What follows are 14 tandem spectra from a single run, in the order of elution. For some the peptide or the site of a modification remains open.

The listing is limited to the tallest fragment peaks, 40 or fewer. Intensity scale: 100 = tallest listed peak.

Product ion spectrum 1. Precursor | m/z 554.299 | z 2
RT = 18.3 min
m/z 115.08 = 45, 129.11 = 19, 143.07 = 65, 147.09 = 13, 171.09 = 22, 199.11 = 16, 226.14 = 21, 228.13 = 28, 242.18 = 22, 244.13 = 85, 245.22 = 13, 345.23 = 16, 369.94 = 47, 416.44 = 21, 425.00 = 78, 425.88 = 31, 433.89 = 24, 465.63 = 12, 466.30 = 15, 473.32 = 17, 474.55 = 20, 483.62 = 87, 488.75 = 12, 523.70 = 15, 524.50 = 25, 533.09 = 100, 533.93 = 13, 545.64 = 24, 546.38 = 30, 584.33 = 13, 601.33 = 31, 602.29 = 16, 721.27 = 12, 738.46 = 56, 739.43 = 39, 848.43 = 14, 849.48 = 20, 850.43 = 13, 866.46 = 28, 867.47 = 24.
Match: (carb)-VVQHQQTPK
Est. probability: 90%
Ion assignments:
- 147.09: y_1 +K
- 244.13: y_2 +P
- 345.23: y_3 +T
- 473.32: y_4 +Q
- 601.33: y_5 +Q
- 738.46: y_6 +H
- 369.94: y_6²⁺
- 866.46: y_7 +Q
- 433.89: y_7²⁺
- 483.62: y_8²⁺ +V
- 143.07: b_1 +(carb)-V
- 242.18: b_2 +V
- 129.11: y_1-H2O
- 226.14: y_2-H2O
- 584.33: y_5-NH3
- 848.43: y_7-H2O
- 115.08: a_1
- 545.64: precursor-H2O²⁺
- 602.29: y_5 iso1

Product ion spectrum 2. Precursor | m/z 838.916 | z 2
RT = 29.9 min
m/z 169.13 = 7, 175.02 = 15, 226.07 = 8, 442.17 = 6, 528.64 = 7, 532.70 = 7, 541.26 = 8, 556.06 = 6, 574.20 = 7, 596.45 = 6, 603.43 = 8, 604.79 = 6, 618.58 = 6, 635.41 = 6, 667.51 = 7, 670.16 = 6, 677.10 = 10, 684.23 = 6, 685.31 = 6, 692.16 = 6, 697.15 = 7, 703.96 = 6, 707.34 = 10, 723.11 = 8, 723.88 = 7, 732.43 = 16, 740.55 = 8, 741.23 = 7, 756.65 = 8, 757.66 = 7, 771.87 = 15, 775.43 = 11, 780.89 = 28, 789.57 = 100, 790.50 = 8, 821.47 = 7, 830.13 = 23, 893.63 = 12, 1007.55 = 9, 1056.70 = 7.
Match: VPQTDEQ(deam)GNQYLKR
Est. probability: 50%
Alternatives: VPQTDEQGN(deam)QYLKR, 45%
The site of the modification is ambiguous.
Ion assignments, taking the likeliest candidate:
- 175.02: y_1 +R
- 707.34: y_5
- 821.47: y_6 +N
- 1007.55: y_8 +Q(deam)G
- 677.10: y_11²⁺ +TDE
- 789.57: y_13²⁺ +PQ
- 541.26: b_5
- 670.16: b_6 +E
- 169.13: a_2
- 830.13: precursor-H2O²⁺

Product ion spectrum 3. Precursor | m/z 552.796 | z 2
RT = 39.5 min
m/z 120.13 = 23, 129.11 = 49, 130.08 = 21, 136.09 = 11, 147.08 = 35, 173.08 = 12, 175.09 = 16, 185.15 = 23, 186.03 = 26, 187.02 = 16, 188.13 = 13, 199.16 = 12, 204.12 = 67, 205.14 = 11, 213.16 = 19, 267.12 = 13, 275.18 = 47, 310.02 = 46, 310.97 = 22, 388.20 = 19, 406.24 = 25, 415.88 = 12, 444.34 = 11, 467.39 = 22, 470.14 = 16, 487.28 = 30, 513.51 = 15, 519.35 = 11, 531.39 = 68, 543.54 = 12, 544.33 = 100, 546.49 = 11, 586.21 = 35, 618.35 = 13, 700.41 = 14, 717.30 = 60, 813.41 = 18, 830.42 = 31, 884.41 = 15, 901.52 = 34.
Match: (carb)-RATDVMLAGK
Est. probability: 55%
Ion assignments:
- 147.08: y_1 +K
- 204.12: y_2 +G
- 275.18: y_3 +A
- 388.20: y_4 +L
- 519.35: y_5 +M
- 618.35: y_6 +V
- 310.02: y_6²⁺
- 487.28: b_4
- 586.21: b_5 +V
- 717.30: b_6 +M
- 830.42: b_7 +L
- 415.88: b_7²⁺
- 901.52: b_8 +A
- 129.11: y_1-H2O
- 186.03: y_2-H2O
- 444.34: y_9-H2O²⁺
- 470.14: b_4-NH3
- 813.41: b_7-NH3
- 884.41: b_8-NH3

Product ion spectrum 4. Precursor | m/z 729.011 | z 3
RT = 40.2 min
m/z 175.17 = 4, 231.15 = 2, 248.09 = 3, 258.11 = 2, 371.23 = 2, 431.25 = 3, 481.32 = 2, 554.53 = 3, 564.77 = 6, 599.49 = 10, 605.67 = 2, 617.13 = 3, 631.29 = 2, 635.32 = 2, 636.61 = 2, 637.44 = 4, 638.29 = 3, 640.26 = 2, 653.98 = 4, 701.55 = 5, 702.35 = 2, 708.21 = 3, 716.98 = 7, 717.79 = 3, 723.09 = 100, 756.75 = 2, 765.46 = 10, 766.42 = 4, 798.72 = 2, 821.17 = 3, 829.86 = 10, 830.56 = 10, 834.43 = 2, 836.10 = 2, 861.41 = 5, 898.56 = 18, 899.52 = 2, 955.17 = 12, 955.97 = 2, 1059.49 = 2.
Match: QFLHEQGREPTPEEMAER at M+1
Est. probability: 99%
Ion assignments:
- 175.17: y_1 +R
- 635.32: y_5
- 861.41: y_7 +PE
- 431.25: y_7²⁺
- 1059.49: y_9 +PT
- 701.55: y_12²⁺ +GRE
- 829.86: y_14²⁺ +EQ
- 898.56: y_15²⁺ +H
- 599.49: y_15³⁺
- 955.17: y_16²⁺ +L
- 258.11: b_2-H2O
- 371.23: b_3-H2O
- 248.09: a_2
- 765.46: y_13²⁺ or b_6-H2O
- 723.09: precursor-H2O³⁺

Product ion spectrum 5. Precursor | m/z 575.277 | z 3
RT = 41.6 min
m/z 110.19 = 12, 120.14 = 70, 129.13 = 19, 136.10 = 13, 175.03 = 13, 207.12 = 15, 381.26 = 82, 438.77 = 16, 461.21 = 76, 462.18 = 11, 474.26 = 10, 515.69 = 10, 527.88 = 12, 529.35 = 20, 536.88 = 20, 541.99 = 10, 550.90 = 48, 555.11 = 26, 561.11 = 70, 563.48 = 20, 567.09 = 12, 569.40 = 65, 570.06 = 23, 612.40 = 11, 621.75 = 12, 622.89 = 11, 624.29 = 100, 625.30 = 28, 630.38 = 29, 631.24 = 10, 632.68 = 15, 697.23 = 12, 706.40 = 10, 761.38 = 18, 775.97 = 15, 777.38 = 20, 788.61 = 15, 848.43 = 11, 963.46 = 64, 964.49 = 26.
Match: (carb)-IRSETFADHYSQAR
Est. probability: 75%
Ion assignments:
- 175.03: y_1 +R
- 461.21: y_4 +SQA
- 624.29: y_5 +Y
- 761.38: y_6 +H
- 381.26: y_6²⁺
- 438.77: y_7²⁺ +D
- 474.26: y_8²⁺ +A
- 706.40: y_12²⁺
- 529.35: b_4
- 630.38: b_5 +T
- 777.38: b_6 +F
- 848.43: b_7 +A
- 963.46: b_8 +D
- 550.90: b_9²⁺ +H
- 632.68: b_10²⁺ +Y
- 612.40: b_5-H2O
- 541.99: b_9-H2O²⁺
- 129.13: a_1
- 569.40: precursor-H2O³⁺
- 110.19: Imm-H
- 120.14: Imm-F
- 136.10: Imm-Y
- 462.18: y_4 iso1
- 625.30: y_5 iso1
- 631.24: b_5 iso1
- 964.49: b_8 iso1

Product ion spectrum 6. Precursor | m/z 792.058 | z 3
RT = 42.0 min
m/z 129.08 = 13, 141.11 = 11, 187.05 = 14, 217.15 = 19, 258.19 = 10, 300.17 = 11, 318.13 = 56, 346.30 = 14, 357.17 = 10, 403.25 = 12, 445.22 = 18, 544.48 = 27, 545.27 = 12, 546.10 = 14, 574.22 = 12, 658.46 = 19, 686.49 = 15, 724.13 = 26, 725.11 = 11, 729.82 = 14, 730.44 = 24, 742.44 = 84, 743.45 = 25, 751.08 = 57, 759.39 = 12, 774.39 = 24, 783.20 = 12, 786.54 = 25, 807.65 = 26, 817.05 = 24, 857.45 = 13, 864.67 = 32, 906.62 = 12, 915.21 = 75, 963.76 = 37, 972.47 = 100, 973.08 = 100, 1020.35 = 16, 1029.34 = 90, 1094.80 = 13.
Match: not identified

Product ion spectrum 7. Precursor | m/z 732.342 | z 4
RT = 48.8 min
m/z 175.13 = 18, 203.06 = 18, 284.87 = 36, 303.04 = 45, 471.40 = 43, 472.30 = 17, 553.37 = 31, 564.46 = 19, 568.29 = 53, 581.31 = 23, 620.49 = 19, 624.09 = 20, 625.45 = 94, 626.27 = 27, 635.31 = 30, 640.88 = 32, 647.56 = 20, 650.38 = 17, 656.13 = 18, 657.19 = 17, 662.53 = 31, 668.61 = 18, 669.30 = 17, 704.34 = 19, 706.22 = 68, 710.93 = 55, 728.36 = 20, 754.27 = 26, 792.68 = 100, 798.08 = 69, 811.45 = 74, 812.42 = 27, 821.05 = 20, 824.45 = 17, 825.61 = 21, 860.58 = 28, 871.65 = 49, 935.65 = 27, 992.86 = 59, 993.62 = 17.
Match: TEEGKIYQRPFGGMM(ox)QNMGEGPPAQR at M+1
Est. probability: 80%
Alternatives: TEEGKIYQRPFGGM(ox)MQNMGEGPPAQR at M+1, 10%
The site of the modification is ambiguous.
Ion assignments, taking the likeliest candidate:
- 175.13: y_1 +R
- 303.04: y_2 +Q
- 471.40: y_4 +PA
- 568.29: y_5 +P
- 284.87: y_5²⁺
- 625.45: y_6 +G
- 754.27: y_7 +E
- 811.45: y_8 +G
- 553.37: b_9²⁺
- 704.34: b_12²⁺ +PFG
- 798.08: b_14²⁺ +GM
- 871.65: b_15²⁺ +M(ox)
- 581.31: b_15³⁺
- 935.65: b_16²⁺ +Q
- 624.09: b_16³⁺
- 992.86: b_17²⁺ +N
- 203.06: a_2
- 472.30: y_4 iso1
- 626.27: y_6 iso1
- 812.42: y_8 iso1

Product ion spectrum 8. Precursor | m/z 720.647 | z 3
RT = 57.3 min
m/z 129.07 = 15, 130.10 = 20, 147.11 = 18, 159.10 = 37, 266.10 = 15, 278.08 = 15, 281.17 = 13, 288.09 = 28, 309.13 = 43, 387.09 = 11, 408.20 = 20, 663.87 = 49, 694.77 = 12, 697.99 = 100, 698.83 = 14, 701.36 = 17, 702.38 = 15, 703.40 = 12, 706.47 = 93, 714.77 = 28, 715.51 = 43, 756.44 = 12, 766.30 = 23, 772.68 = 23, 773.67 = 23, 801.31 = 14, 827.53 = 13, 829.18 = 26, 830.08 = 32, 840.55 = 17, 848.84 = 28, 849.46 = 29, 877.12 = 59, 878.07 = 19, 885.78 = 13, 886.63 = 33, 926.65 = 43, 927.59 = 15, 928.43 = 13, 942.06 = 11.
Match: (carb)-GAHVNEDFPDRDDANWMK
Est. probability: 35%
Ion assignments:
- 147.11: y_1 +K
- 278.08: y_2 +M
- 697.99: y_11²⁺
- 877.12: y_14²⁺ +NED
- 926.65: y_15²⁺ +V
- 663.87: y_16³⁺ +H
- 309.13: b_3 +(carb)-GAH
- 408.20: b_4 +V
- 766.30: b_7 +NED
- 756.44: b_13²⁺
- 848.84: b_15²⁺ +AN
- 942.06: b_16²⁺ +W
- 129.07: y_1-H2O
- 130.10: y_1-NH3
- 281.17: a_3
- 714.77: precursor-H2O³⁺
- 159.10: Imm-W

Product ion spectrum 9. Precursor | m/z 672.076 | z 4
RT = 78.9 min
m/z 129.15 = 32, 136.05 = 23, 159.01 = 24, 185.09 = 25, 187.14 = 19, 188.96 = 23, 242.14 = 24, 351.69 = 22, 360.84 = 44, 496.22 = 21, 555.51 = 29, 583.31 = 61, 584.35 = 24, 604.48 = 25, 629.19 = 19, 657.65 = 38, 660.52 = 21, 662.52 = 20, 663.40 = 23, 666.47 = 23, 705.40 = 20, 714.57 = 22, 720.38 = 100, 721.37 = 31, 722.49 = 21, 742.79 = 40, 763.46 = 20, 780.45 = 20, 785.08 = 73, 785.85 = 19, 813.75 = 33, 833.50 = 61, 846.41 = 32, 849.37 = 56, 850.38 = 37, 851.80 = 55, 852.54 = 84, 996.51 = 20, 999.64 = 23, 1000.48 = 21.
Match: MGGTLNLDWKGEGTDLYLHSTYGR at M+1
Est. probability: 99%
Ion assignments:
- 496.22: y_4
- 583.31: y_5 +S
- 720.38: y_6 +H
- 360.84: y_6²⁺
- 833.50: y_7 +L
- 996.51: y_8 +Y
- 555.51: y_9²⁺ +L
- 663.40: y_11²⁺ +TD
- 785.08: y_14²⁺ +GEG
- 849.37: y_15²⁺ +K
- 999.64: y_17²⁺ +DW
- 742.79: y_19³⁺ +NL
- 813.75: y_21³⁺ +TL
- 851.80: y_23³⁺ +GG
- 188.96: b_2 +MG
- 136.05: Imm-Y
- 159.01: Imm-W
- 584.35: y_5 iso1
- 721.37: y_6 iso1

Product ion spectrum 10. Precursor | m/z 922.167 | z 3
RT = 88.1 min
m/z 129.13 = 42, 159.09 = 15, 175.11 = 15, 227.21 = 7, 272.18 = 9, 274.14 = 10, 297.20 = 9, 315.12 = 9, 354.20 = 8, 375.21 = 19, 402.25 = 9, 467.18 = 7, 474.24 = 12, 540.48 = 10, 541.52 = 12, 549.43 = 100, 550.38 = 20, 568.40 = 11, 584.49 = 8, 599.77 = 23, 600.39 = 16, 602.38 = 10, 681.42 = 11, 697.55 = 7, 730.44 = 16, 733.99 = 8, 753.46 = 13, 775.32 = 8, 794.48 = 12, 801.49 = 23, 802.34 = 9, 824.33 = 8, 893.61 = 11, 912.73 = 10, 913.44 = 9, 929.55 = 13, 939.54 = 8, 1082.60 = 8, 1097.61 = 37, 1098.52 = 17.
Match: SWKPGQATLLLVGDVTPAQAQQVAER at M+1
Est. probability: 99%
Ion assignments:
- 175.11: y_1 +R
- 375.21: y_3 +AE
- 474.24: y_4 +V
- 602.38: y_5 +Q
- 730.44: y_6 +Q
- 801.49: y_7 +A
- 929.55: y_8 +Q
- 1097.61: y_10 +PA
- 549.43: y_10²⁺
- 599.77: y_11²⁺ +T
- 274.14: b_2 +SW
- 402.25: b_3 +K
- 1082.60: b_10
- 733.99: b_14²⁺
- 584.49: y_5-H2O
- 159.09: Imm-W
- 802.34: y_7 iso1
- 1098.52: y_10 iso1

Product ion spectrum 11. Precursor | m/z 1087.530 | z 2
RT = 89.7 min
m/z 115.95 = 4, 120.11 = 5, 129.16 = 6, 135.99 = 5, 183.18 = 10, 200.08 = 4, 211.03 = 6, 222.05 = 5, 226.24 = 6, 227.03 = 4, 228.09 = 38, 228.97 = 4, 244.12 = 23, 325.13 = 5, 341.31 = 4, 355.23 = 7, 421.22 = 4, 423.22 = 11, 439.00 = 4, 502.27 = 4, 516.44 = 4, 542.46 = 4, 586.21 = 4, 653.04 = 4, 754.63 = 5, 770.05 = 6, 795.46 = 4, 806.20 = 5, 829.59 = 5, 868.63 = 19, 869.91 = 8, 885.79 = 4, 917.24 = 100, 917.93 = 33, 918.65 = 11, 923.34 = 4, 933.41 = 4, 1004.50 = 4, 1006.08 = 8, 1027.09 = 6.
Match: LNIPPIDYQDAYYYAEPK at M+1
Est. probability: 90%
Ion assignments:
- 244.12: y_2 +PK
- 933.41: y_7
- 1004.50: y_8 +A
- 868.63: y_14²⁺
- 917.24: y_15²⁺ +P
- 228.09: b_2 +LN
- 341.31: b_3 +I
- 129.16: y_1-H2O
- 226.24: y_2-H2O
- 355.23: y_3-H2O
- 211.03: b_2-NH3
- 421.22: b_4-NH3
- 200.08: a_2
- 135.99: Imm-Y

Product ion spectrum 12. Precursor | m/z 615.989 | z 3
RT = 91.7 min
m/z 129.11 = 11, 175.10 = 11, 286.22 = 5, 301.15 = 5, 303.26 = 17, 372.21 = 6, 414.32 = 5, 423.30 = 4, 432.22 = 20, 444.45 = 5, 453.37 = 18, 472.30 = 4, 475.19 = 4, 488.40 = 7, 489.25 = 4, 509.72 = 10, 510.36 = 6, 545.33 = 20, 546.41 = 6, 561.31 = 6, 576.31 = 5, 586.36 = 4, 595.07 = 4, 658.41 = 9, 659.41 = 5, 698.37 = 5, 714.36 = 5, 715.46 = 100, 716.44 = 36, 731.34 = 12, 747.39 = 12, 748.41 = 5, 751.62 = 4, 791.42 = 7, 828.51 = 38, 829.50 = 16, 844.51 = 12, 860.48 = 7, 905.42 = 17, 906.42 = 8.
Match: (carb)-MKGDTSQNLIGLLEQR
Est. probability: 80%
Ion assignments:
- 303.26: y_2 +QR
- 432.22: y_3 +E
- 545.33: y_4 +L
- 658.41: y_5 +L
- 715.46: y_6 +G
- 828.51: y_7 +I
- 475.19: b_4
- 576.31: b_5 +T
- 791.42: b_7 +SQ
- 905.42: b_8 +N
- 453.37: b_8²⁺
- 509.72: b_9²⁺ +L
- 595.07: b_11²⁺ +IG
- 414.32: y_3-H2O
- 175.10: b_1 or y_1
- 546.41: y_4 iso1
- 659.41: y_5 iso1
- 716.44: y_6 iso1
- 829.50: y_7 iso1
- 906.42: b_8 iso1

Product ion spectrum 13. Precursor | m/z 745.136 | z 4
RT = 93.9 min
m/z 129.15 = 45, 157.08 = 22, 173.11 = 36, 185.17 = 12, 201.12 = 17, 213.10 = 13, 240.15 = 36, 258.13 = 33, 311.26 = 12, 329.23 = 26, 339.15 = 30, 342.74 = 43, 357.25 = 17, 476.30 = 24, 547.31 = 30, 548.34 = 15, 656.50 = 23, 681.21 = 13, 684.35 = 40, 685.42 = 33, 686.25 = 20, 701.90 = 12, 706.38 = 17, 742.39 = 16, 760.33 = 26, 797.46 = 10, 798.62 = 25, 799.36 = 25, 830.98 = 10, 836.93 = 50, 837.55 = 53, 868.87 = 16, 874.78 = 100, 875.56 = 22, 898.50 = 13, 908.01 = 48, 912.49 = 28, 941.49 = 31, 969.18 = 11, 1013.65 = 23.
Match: GVTVIDDFGHNPDKIAATLDTLHAFPGR
Est. probability: 99%
Ion assignments:
- 329.23: y_3 +PGR
- 476.30: y_4 +F
- 547.31: y_5 +A
- 684.35: y_6 +H
- 342.74: y_6²⁺
- 797.46: y_7 +L
- 898.50: y_8 +T
- 1013.65: y_9 +D
- 742.39: y_14²⁺
- 912.49: y_17²⁺ +PDK
- 969.18: y_18²⁺ +N
- 760.33: y_21³⁺ +FGH
- 798.62: y_22³⁺ +D
- 836.93: y_23³⁺ +D
- 874.78: y_24³⁺ +I
- 941.49: y_26³⁺ +TV
- 157.08: b_2 +GV
- 258.13: b_3 +T
- 357.25: b_4 +V
- 311.26: y_3-H2O
- 240.15: b_3-H2O
- 339.15: b_4-H2O
- 129.15: a_2
- 548.34: y_5 iso1

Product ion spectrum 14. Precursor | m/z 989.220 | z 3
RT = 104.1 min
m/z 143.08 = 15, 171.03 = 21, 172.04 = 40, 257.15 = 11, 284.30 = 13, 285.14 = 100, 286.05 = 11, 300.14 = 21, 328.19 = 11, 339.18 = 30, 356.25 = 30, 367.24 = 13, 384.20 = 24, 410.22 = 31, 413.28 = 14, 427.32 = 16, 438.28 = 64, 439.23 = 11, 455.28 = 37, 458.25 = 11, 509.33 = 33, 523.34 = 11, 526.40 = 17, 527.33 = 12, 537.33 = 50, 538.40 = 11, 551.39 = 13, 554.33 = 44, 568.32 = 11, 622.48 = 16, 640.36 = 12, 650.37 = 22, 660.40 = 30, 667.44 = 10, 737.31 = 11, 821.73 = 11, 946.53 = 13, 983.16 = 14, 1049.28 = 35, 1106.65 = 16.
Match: GNLVAVISN(deam)GTAILGLGNLGALASKPVMEGK
Est. probability: 70%
Alternatives: GNLVAVISNGTAILGLGN(deam)LGALASKPVMEGK, 20%
Ion assignments, taking the likeliest candidate:
- 660.40: y_6
- 946.53: y_9 +ASK
- 821.73: y_17²⁺
- 1049.28: y_22²⁺
- 1106.65: y_23²⁺ +N(deam)
- 172.04: b_2 +GN
- 285.14: b_3 +L
- 143.08: b_3²⁺
- 384.20: b_4 +V
- 455.28: b_5 +A
- 554.33: b_6 +V
- 667.44: b_7 +I
- 367.24: b_4-NH3
- 537.33: b_6-NH3
- 650.37: b_7-NH3
- 737.31: b_8-NH3
- 257.15: a_3
- 356.25: a_4
- 438.28: y_8²⁺ or b_5-NH3
- 983.16: precursor-H2O³⁺
- 538.40: b_6-NH3 iso1

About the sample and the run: Species listed for the study: Rhizobium sp. Leaf68 and Sphingomonas sp. Leaf257. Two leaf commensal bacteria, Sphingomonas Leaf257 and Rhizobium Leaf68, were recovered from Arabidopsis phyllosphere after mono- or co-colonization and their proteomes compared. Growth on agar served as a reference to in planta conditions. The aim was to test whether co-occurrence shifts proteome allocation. Cell pellets lysed in urea with sonication, reduced, alkylated, trypsin digested, C18 desalted; analysed by nanoUPLC on Orbitrap Fusion Tribrid, 3% ACN/0.1% FA resolubilization. The proteins had been digested by trypsin. The instrument in this experiment was Orbitrap Fusion; ions were fragmented by HCD. MS2 resolution: low (0.5 m/z tolerance).